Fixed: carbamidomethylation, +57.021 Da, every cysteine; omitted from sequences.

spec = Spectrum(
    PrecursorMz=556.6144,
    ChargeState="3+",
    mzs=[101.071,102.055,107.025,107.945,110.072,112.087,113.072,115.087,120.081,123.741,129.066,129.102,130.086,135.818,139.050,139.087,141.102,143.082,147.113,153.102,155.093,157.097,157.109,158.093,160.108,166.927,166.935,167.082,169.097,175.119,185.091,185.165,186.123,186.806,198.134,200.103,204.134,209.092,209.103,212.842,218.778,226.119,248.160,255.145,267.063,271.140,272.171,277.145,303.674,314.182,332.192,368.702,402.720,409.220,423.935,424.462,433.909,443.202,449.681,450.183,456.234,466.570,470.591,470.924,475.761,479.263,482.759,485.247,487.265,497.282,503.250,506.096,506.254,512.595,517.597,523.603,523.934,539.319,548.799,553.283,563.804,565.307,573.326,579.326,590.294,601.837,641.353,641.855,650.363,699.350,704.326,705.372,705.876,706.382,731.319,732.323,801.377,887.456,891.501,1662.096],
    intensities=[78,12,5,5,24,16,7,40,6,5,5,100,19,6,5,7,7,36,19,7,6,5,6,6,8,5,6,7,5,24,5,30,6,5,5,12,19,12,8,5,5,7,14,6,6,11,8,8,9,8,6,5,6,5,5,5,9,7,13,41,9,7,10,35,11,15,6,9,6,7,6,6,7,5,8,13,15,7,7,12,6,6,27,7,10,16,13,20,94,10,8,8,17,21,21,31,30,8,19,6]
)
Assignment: AAQPGS[Phospho]GKGKVQFQGK [99%]
Mods: phosphorylation on S6
Formula: C69H115N22O24P
Theoretical neutral mass: 1666.8192 Da
Precursor error: +1.3 ppm
Explained intensity: 42%
Annotation: 101.071 Q immonium | 115.087 a2 | 120.081 F immonium | 129.102 y1-H2O | 130.086 y1-NH3 | 143.082 b2 | 147.113 y1 | 186.123 y2-H2O | 204.134 y2 | 271.140 b3 | 314.182 y3-H2O | 332.192 y3 | 466.570 y13 3+ | 479.263 y4 | 573.326 y11-H3PO4 2+ | 590.294 y5-NH3 | 601.837 y12-H3PO4 2+ | 650.363 y13-H3PO4 2+ | 699.350 y13 2+ | 706.382 y6 | 891.501 y8

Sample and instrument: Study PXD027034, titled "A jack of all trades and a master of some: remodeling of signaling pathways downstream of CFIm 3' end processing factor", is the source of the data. Sample source (organism): Homo sapiens. Recorded for this sample: material: cultured cells (cell line). MS/MS acquired on Q Exactive HF.